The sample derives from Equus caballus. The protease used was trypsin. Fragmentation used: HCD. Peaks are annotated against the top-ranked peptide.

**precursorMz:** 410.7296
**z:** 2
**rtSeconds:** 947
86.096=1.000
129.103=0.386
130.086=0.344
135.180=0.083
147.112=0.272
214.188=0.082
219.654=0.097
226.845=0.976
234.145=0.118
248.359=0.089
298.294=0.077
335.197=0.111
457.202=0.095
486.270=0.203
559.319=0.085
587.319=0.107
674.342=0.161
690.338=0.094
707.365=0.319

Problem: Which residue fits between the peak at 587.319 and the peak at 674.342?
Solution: The separation is 87.023, consistent with serine (S) at residue mass 87.032.

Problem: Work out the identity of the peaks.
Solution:
y1 +K	147.112
y2 +S	234.145
y3 +T	335.197
y6 +TRD	707.365
b4	486.270
b5 +T	587.319
b6 +S	674.342
y1-18	129.103
y1-17	130.086
y6-17	690.338
a5	559.319
immonium L/I	86.096

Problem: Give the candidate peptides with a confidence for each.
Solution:
#1 ITRDTSK: 98%

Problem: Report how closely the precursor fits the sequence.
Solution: The m/z calculates to 410.7298, so the error is -0.5 ppm.

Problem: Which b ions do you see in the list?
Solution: b4, b5 and b6.

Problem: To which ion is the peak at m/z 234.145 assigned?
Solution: m/z 234.145: y2, the last 2 residues (SK), charge 1+.

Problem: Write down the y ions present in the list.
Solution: y1, y2, y3 and y6.